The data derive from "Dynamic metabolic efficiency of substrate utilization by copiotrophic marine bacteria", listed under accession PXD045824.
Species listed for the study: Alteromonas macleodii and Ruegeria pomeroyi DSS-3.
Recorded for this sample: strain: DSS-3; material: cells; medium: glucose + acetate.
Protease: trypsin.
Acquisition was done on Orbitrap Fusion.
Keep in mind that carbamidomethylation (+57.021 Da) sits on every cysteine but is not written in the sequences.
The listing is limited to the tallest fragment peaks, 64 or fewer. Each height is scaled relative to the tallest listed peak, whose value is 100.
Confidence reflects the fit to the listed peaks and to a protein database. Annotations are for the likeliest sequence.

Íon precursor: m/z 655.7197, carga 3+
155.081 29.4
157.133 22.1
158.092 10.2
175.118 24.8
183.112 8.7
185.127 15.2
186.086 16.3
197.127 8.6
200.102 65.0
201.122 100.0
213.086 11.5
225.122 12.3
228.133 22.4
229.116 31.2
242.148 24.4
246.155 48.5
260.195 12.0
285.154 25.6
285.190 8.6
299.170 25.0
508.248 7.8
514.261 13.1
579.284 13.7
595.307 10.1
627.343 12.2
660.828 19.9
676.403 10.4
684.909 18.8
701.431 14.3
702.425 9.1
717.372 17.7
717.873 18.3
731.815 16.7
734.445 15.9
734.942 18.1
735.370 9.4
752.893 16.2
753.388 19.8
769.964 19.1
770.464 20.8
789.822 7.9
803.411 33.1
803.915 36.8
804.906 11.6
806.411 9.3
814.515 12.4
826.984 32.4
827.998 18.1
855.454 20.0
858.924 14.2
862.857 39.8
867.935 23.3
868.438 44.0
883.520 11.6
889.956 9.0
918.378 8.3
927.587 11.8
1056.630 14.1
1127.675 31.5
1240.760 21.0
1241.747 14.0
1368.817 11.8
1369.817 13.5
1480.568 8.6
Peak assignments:
y2+ +LK: 260.195
y6+: 701.431
y7+ +L: 814.515
y8+ +L: 927.587
y9+ +E: 1056.630
y10+ +A: 1127.675
y11+ +I: 1240.760
y12+ +Q: 1368.817
y12++: 684.909
y13++ +V: 734.445
y14++ +A: 769.964
y15++ +N: 826.984
y16++ +L: 883.520
b3+ +GAA: 200.102
y12-NH3++: 676.403
int. NAV: 285.154
int. ALN: 299.170
y13++ iso1: 734.942
y14++ iso1: 770.464
y12+ iso1: 1369.817
Best candidate: GAALNAVQIAELLGREVLK (prob. 0.99)
Monoisotopic mass: 1964.1419 Da | Intensity explained: 32% | Cleavages seen: 12 of 18 | Order taken from the database: G1-A3, G14-V17, L18-K19